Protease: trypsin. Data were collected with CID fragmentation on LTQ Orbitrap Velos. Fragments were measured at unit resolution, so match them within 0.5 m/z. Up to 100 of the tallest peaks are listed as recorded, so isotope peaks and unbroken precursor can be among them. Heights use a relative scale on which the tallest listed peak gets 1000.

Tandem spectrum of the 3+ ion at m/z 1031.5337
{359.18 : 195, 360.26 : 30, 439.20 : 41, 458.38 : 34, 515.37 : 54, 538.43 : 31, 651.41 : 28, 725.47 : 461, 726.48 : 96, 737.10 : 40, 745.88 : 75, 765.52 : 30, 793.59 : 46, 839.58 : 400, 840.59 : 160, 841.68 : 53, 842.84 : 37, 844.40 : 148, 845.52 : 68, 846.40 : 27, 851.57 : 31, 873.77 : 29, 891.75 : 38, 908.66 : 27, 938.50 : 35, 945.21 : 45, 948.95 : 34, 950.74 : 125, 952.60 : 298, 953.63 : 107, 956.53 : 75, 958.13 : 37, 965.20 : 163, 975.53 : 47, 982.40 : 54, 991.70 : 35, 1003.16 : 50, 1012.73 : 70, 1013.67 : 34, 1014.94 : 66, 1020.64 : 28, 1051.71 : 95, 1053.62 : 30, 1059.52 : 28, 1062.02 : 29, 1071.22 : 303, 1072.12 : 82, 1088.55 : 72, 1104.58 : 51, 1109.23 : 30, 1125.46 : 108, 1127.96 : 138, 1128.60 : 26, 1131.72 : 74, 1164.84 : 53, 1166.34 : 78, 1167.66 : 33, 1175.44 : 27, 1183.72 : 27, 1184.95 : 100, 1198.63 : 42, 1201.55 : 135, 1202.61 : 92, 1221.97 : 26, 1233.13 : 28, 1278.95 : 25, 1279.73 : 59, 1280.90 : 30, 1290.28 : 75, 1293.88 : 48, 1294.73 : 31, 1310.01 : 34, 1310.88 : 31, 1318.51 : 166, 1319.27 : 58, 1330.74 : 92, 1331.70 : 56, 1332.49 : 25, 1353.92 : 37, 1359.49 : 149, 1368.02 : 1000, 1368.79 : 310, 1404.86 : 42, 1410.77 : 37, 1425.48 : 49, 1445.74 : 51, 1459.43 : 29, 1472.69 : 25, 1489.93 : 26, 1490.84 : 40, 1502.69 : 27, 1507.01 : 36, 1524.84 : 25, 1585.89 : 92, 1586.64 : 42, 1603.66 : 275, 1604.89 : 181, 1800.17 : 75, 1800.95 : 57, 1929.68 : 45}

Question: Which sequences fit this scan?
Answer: ILPEEDM[Oxidation]PFLEDGTPVELVLNPLGVPSR
Match confidence: 0.99

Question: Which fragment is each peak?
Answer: 359.18 -> y3, 360.26 -> y3 M+1, 458.38 -> y4, 515.37 -> y5, 725.47 -> y7, 726.48 -> y7 M+1, 839.58 -> y8, 840.59 -> y8 M+1, 844.40 -> b7, 845.52 -> b7 M+1, 952.60 -> y9, 953.63 -> y9 M+1, 965.20 -> b17^2, 1003.16 -> y19^2, 1051.71 -> y10, 1071.22 -> b19^2, 1088.55 -> b9, 1125.46 -> y21^2, 1127.96 -> b20^2, 1164.84 -> y11, 1184.95 -> b21^2, 1198.63 -> y22^2, 1201.55 -> b10, 1202.61 -> b10 M+1, 1233.13 -> b22^2, 1293.88 -> y12, 1294.73 -> y12 M+1, 1318.51 -> b24^2, 1330.74 -> b11, 1331.70 -> b11 M+1, 1368.02 -> b25^2, 1445.74 -> b12, 1489.93 -> y14, 1502.69 -> b13, 1585.89 -> b14-18, 1603.66 -> b14

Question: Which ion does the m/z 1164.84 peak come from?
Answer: m/z 1164.84 is labelled y11, which refers to the last 11 residues (LVLNPLGVPSR), charge 1+.

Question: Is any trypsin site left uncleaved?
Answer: Missed sites: 0.

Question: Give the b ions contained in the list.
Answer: b7, b9, b10, b11, b12, b13, b14, b17, b19, b20, b21, b22, b24 and b25.